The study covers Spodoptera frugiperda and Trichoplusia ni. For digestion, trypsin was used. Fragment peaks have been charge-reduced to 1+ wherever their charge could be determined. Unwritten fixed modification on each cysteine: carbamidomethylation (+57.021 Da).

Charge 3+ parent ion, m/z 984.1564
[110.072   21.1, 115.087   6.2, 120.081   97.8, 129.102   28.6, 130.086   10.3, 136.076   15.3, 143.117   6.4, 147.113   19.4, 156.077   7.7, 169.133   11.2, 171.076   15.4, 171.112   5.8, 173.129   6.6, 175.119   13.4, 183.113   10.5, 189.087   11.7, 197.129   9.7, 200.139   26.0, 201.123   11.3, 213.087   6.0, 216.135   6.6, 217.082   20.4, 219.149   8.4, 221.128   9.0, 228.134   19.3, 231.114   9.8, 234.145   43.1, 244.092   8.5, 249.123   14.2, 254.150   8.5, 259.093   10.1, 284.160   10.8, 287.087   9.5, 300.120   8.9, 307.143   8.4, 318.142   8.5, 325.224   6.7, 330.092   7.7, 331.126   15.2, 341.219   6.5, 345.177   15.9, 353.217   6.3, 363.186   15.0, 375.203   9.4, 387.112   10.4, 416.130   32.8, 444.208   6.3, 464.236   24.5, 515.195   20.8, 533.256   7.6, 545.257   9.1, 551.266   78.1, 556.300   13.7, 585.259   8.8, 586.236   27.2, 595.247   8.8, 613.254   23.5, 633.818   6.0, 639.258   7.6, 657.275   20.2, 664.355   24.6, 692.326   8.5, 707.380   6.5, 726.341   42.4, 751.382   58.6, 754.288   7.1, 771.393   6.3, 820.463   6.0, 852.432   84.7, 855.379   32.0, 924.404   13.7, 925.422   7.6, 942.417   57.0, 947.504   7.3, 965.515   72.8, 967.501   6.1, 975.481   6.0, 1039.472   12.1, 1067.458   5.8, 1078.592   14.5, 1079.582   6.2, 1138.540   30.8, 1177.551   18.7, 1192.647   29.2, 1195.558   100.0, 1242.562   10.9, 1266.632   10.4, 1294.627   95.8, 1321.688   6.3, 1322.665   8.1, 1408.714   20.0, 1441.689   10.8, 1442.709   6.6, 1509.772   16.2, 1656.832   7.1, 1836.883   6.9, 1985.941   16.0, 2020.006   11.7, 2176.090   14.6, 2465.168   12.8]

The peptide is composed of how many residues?
It contains 28 residues.

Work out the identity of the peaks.
  147.113 y1
  234.145 y2
  363.186 y3
  464.236 y4
  551.266 y5
  664.355 y6
  751.382 y7
  852.432 y8
  965.515 y9
  1078.592 y10
  1192.647 y11
  1321.688 y12
  1408.714 y13
  1509.772 y14
  1656.832 y15
  217.082 b2
  613.254 b6
  726.341 b7
  855.379 b8
  942.417 b9
  1039.472 b10
  1138.540 b11
  1195.558 b12
  1294.627 b13
  1441.689 b14
  1985.941 b19
  129.102 y1-H2O
  130.086 y1-NH3
  216.135 y2-H2O
  345.177 y3-H2O
  533.256 y5-H2O
  947.504 y9-H2O
  595.247 b6-H2O
  924.404 b9-H2O
  1177.551 b12-H2O
  189.087 a2
  585.259 a6
  1266.632 a13
  169.133 PV-CO internal
  173.129 SI-CO internal
  183.113 SI-H2O internal
  197.129 PV internal
  200.139 NL-CO internal
  201.123 SI internal
  221.128 FT-CO internal
  228.134 NL internal
  231.114 FT-H2O internal
  244.092 EN internal
  249.123 FT internal
  254.150 PVG internal
  284.160 SPV internal
  331.126 SEN internal
  341.219 NLL internal
  353.217 PVGV internal
  444.208 SENL internal
  110.072 imm H
  120.081 imm F

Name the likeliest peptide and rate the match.
1) TDASTHIESPVGVFTSENLLTSISTESK (near certain, 99%)

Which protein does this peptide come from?
Cystathionine beta-synthase (LOC118275758, A0A9R0DQP8, Spodoptera frugiperda), residues 985 to 1012.

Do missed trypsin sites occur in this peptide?
Missed cleavages: none.

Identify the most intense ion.
At m/z 1195.558: b12, corresponding to the first 12 residues (TDASTHIESPVG), charge 1+.